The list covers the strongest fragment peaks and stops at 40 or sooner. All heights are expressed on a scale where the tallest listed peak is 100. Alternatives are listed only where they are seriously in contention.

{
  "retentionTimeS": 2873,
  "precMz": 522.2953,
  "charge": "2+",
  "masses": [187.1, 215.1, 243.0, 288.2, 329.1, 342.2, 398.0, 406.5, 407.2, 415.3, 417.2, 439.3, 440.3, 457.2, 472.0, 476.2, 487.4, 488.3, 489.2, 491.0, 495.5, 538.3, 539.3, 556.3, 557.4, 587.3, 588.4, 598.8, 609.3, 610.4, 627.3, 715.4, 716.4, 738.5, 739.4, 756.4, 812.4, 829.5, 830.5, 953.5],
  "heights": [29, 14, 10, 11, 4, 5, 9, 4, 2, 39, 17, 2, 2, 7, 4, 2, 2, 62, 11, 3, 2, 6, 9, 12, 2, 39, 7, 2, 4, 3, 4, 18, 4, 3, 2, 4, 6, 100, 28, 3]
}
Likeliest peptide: TINQVAELR (0.99)
Modified residues: none
Chemical formula: C44H78N14O15
Calculated monoisotopic mass: 1042.5771 Da
Error: -1.0 ppm
Explained intensity: 90%
Bond coverage: 7 of 8
Measured neutral mass: 1042.576 Da
Interpreted peaks: 288.2 [y2] | 417.2 [y3] | 488.3 [y4] | 587.3 [y5] | 715.4 [y6] | 829.5 [y7] | 415.3 [y7²⁺] | 472.0 [y8²⁺] | 215.1 [b2] | 329.1 [b3] | 457.2 [b4] | 556.3 [b5] | 627.3 [b6] | 756.4 [b7] | 812.4 [y7-NH3] | 439.3 [b4-H2O] | 440.3 [b4-NH3] | 538.3 [b5-H2O] | 539.3 [b5-NH3] | 609.3 [b6-H2O] | 738.5 [b7-H2O] | 187.1 [a2] | 489.2 [y4+i] | 557.4 [b5+i] | 588.4 [y5+i] | 716.4 [y6+i] | 830.5 [y7+i]

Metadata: Organisms in this study: Mesomycoplasma hyopneumoniae 232 and Mycoplasma feriruminatoris. The sample: strain: 232; material: cells; medium: Hayflick medium without glucose with 0.5% sodium pyruvate; time: 48 h growth. The proteins were cleaved with trypsin. Peptides were fragmented with CID and the spectra were recorded on LTQ Orbitrap Velos. Fragment masses are of low resolution, good to about 0.5 m/z.